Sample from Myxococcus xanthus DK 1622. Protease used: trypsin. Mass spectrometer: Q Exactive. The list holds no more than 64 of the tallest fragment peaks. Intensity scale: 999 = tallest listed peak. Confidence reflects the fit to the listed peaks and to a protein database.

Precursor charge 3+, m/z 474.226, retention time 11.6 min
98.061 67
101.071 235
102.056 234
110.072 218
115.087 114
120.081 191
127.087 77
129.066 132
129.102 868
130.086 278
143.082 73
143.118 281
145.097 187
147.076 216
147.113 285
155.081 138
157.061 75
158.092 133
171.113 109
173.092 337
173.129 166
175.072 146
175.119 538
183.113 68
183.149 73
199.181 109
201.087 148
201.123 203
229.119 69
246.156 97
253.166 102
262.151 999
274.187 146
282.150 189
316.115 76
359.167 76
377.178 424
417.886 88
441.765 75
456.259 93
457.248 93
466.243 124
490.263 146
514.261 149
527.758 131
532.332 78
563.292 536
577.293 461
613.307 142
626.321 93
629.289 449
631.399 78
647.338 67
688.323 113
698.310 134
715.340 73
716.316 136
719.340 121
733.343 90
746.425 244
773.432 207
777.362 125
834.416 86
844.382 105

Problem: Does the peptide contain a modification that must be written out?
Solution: Negative.

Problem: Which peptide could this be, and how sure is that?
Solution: IREDDSQSLDSR (prob. 0.99)

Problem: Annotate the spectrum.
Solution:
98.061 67 none
101.071 235 imm Q
102.056 234 imm E
110.072 218 none
115.087 114 none
120.081 191 none
127.087 77 b2-NH3²⁺
129.066 132 none
129.102 868 none
130.086 278 none
143.082 73 none
143.118 281 none
145.097 187 none
147.076 216 none
147.113 285 none
155.081 138 none
157.061 75 none
158.092 133 y1-NH3
171.113 109 none
173.092 337 none
173.129 166 none
175.072 146 none
175.119 538 y1
183.113 68 none
183.149 73 none
199.181 109 none
201.087 148 none
201.123 203 none
229.119 69 none
246.156 97 none
253.166 102 b2-NH3
262.151 999 y2
274.187 146 none
282.150 189 none
316.115 76 none
359.167 76 y3-H2O
377.178 424 y3
417.886 88 none
441.765 75 none
456.259 93 none
457.248 93 none
466.243 124 none
490.263 146 y4
514.261 149 b4
527.758 131 none
532.332 78 none
563.292 536 none
577.293 461 y5
613.307 142 none
626.321 93 none
629.289 449 b5
631.399 78 none
647.338 67 none
688.323 113 y6-NH3
698.310 134 b6-H2O
715.340 73 none
716.316 136 b6
719.340 121 none
733.343 90 none
746.425 244 none
773.432 207 none
777.362 125 none
834.416 86 none
844.382 105 b7

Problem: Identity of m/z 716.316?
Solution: m/z 716.316 is due to b6, that is, the first 6 residues (IREDDS), charge 1+.

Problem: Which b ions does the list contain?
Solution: b4, b5, b6 and b7.

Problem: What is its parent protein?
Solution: histidine kinase (MXAN_0712, Q1DEE3), residues 21 to 32.

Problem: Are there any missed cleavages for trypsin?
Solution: 1 left uncut: after R2.